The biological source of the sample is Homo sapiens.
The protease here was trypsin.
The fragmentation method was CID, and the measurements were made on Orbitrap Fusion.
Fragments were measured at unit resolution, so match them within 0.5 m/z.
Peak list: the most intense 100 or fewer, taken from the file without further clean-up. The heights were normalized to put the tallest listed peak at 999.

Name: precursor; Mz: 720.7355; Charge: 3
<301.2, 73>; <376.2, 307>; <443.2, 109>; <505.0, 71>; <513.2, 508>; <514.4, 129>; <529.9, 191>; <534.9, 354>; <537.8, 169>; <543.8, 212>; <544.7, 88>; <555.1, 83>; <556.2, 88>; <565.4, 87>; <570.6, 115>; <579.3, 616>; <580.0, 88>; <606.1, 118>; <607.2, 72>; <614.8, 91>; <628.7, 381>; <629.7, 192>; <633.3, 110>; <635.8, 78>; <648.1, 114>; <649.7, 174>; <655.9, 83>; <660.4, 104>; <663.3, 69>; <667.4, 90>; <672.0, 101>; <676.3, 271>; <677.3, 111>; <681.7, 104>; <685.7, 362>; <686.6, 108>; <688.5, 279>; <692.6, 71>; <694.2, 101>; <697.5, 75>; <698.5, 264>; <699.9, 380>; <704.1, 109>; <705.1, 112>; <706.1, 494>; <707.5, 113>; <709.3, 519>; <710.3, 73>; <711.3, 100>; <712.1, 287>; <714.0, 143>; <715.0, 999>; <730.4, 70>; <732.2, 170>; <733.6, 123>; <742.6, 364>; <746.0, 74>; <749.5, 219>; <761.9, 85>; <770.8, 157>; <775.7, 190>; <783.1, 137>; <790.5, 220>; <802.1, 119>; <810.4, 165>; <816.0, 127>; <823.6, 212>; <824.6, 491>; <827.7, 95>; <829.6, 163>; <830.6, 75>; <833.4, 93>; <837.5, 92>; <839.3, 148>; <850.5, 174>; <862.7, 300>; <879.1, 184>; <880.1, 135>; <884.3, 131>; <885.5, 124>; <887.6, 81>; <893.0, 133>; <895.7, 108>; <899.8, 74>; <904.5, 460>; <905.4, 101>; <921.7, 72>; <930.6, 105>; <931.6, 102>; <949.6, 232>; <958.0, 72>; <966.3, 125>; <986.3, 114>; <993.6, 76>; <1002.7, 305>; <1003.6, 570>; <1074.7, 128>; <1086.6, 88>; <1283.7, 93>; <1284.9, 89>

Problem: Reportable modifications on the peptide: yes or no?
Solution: Yes. Mods: a TMT 6/10/11-plex tag on the N-terminus and a TMT 6/10/11-plex tag on K15.

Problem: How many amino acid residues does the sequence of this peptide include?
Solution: It contains 15 residues.

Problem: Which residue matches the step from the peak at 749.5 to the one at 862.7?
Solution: Between the peaks lies a gap of 113.2, matching leucine or isoleucine (L/I), for which the residue mass is 113.1.

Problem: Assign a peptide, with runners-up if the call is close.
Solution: [TMT6plex]-ATLYALSHAVNNYHK[TMT6plex]
How sure: secure, 99%
Competing matches: none

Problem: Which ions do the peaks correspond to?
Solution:
301.2 → b1
376.2 → y1
513.2 → y2
514.4 → y2 M+1
534.9 → b8-H2O++
537.8 → y7++
579.3 → b9++
628.7 → b10++
660.4 → b4-H2O
676.3 → y3
677.3 → y3 M+1
685.7 → b11++
697.5 → y10-H2O++
706.1 → y10++
715.0 → prec-H2O+++
749.5 → b5
790.5 → y4
823.6 → y12++
824.6 → b13++
862.7 → b6
893.0 → b14++
904.5 → y5
905.4 → y5 M+1
930.6 → y14++
949.6 → b7
1003.6 → y6
1074.7 → y7
1086.6 → b8

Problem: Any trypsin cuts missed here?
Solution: Missed cleavages: none.

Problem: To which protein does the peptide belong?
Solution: Apolipoprotein B-100 (APOB, P04114), residues 440 to 454.

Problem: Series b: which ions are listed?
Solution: b1, b5, b6, b7, b8, b9, b10, b11, b13 and b14.